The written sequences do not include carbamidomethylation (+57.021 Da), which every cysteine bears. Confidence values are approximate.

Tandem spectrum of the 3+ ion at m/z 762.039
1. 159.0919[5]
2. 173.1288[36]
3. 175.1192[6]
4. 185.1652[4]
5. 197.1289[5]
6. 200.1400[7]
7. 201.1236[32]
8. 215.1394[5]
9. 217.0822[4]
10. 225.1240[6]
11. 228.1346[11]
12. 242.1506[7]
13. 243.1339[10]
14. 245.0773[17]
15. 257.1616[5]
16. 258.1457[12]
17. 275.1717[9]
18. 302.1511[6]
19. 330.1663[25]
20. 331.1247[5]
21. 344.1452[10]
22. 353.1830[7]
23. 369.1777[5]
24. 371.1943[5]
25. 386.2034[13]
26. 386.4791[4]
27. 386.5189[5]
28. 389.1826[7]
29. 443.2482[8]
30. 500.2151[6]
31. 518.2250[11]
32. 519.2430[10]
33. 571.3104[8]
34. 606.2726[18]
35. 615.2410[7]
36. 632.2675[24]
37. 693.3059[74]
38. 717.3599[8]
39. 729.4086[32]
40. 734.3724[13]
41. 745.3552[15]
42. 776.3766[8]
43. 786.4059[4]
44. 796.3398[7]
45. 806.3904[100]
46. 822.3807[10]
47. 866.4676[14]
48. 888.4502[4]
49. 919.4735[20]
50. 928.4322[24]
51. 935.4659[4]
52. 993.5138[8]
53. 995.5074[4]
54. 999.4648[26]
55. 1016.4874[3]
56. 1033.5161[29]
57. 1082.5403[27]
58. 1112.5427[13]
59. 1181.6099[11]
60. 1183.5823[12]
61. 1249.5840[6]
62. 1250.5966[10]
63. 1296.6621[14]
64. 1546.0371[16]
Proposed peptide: SLELQYPGFSENILSSDEQK, probability 99%
From protein: Lipoprotein (FUT82_07175, A0A0B7GTN9); Residues: 136-155; Observed mass: 2283.095 Da
Peak annotations: {"y7+": 806.3904, "y6+": 693.3059, "a2+": 173.1288, "b2+": 201.1236, "y9+": 1033.5161, "b3+": 330.1663, "PGFSEN internal": 632.2675, "y8+": 919.4735, "y5+": 606.2726, "DE internal": 245.0773, "y3-H2O+": 386.2034, "b6+": 734.3724, "y2-NH3+": 258.1457, "NI internal": 228.1346, "PGFSE internal": 518.2250, "y4+": 519.2430, "LE internal": 243.1339, "y2+": 275.1717, "b4+": 443.2482, "b5+": 571.3104, "NI-CO internal": 200.1400, "ELQ-H2O internal": 353.1830, "LQ internal": 242.1506, "QYP internal": 389.1826, "y11+": 1249.5840, "LE-H2O internal": 225.1240, "PGF internal": 302.1511, "SEN internal": 331.1247, "LE-CO internal": 215.1394, "ELQ internal": 371.1943, "y2-H2O+": 257.1616, "SE internal": 217.0822, "b8+": 888.4502, "y9-NH3+": 1016.4874}

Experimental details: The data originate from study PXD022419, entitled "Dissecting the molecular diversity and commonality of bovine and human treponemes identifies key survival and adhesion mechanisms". The sample: organism: Treponema phagedenis; material: cell pellet. enzyme=trypsin. Data acquired on Q Exactive.